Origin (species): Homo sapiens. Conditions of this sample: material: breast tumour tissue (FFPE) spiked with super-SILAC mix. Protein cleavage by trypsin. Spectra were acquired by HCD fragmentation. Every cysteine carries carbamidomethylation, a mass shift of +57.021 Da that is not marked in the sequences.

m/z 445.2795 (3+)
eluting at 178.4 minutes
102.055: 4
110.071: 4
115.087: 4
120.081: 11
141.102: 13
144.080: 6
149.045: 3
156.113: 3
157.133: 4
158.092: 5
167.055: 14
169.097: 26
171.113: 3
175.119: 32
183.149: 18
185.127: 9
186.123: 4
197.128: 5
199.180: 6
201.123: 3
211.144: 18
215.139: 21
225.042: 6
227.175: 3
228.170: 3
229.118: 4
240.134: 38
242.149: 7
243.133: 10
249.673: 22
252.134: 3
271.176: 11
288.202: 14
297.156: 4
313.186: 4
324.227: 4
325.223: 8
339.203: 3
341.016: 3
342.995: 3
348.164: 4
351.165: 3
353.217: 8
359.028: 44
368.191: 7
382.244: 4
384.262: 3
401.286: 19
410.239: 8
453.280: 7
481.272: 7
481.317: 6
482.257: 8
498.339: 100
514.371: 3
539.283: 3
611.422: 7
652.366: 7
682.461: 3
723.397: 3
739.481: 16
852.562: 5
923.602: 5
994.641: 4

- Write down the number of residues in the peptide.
  Residue count: 13.

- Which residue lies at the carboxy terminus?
  R, arginine.

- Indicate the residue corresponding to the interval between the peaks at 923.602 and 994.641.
  A gap of 71.039 fits alanine (A), residue mass 71.037.

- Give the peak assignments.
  {"y1 +R": 175.119, "y2 +L": 288.202, "y3 +L": 401.286, "y4 +P": 498.339, "y4 2+": 249.673, "y5 +L": 611.422, "y6 +A": 682.461, "y7 +G": 739.481, "y8 +L": 852.562, "y9 +A": 923.602, "y10 +A": 994.641, "b2 +LE": 243.133, "b5 +PAA": 482.257, "b7 +LG": 652.366, "b8 +A": 723.397, "y1-NH3": 158.092, "y2-NH3": 271.176, "y3-NH3": 384.262, "y4-NH3": 481.317, "a2": 215.139, "internal-PA-CO": 141.102, "internal-AL-CO": 157.133, "internal-PA": 169.097, "internal-LG": 171.113, "internal-LP-CO": 183.149, "internal-AL": 185.127, "internal-LL-CO": 199.180, "internal-LP": 211.144, "internal-LL": 227.175, "internal-PAA": 240.134, "internal-ALG": 242.149, "internal-AALG": 313.186, "internal-LPL": 324.227, "internal-GALP": 339.203, "internal-PAAL": 353.217, "internal-PAALG": 410.239, "internal-PAALGA": 481.272, "Imm-E": 102.055}

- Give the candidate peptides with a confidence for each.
  - LEPAALGALPLLR - confident, 99%

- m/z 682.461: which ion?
  The signal at m/z 682.461 corresponds to y6, namely the last 6 residues (ALPLLR), charge 1+.

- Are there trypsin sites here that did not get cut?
  None were missed.